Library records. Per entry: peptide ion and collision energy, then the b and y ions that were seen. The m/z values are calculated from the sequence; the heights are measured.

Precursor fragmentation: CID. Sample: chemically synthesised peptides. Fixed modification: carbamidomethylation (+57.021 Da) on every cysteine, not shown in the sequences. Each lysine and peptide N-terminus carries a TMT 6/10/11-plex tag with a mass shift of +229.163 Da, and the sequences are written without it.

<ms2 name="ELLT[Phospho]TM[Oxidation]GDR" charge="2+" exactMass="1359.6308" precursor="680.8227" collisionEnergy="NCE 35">
<Mz>290.146 347.167 359.213 388.636 472.297 494.203 501.720 585.381 595.250 766.395 776.264 867.443 889.349 1002.433 1014.478 1071.500 1186.526</Mz>
<int>2.00 8.00 21.00 2.00 16.00 10.00 2.00 32.01 100.00 3.00 6.00 3.00 5.00 9.00 5.00 3.00 18.99</int>
<annotation>"y2" "y3" "b1" "y6++" "b2" "y4" "y8++" "b3" "y5" "b4" "y6" "b5" "y7" "y8" "b6" "b7" "b8"</annotation>
</ms2>

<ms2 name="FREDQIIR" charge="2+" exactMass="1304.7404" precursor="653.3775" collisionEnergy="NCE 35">
<Mz>288.203 377.239 389.208 401.287 453.238 465.262 509.780 529.346 533.340 566.322 662.382 773.415 777.409 905.468 929.516 1018.552 1131.636</Mz>
<int>4.94 4.94 7.41 2.47 7.41 2.47 11.11 98.78 9.88 14.82 4.94 7.41 100.00 3.70 3.70 7.41 29.64</int>
<annotation>"y2" "b1" "b4++" "y3" "b5++" "y7++" "b6++" "y4" "b2" "b7++" "b3" "y6" "b4" "b5" "y7" "b6" "b7"</annotation>
</ms2>

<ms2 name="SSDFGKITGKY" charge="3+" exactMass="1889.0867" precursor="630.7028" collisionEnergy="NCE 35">
<Mz>317.202 404.234 519.261 539.339 540.808 584.379 596.361 597.350 612.889 647.874 666.330 676.385 686.424 697.408 723.351 743.937 787.453 810.492</Mz>
<int>2.00 2.00 46.00 2.00 22.00 2.00 11.00 15.00 5.00 5.00 2.00 3.00 100.00 16.00 2.00 4.00 8.00 8.00</int>
<annotation>"b1" "b2" "b3" "y2" "b6++" "y6++" "y3" "b7++" "y7++" "b8++" "b4" "b9++" "y8++" "y4" "b5" "y9++" "y10++" "y5"</annotation>
</ms2>

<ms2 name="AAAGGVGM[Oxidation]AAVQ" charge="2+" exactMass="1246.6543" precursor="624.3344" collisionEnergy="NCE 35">
<Mz>246.145 301.207 372.244 443.282 557.324 592.276 656.393 860.450 931.487 1002.524 1101.592</Mz>
<int>12.50 12.50 12.50 12.50 12.50 50.00 50.00 37.49 37.49 100.00 74.98</int>
<annotation>"y2" "b1" "b2" "b3" "b5" "y6" "b6" "b8" "b9" "b10" "b11"</annotation>
</ms2>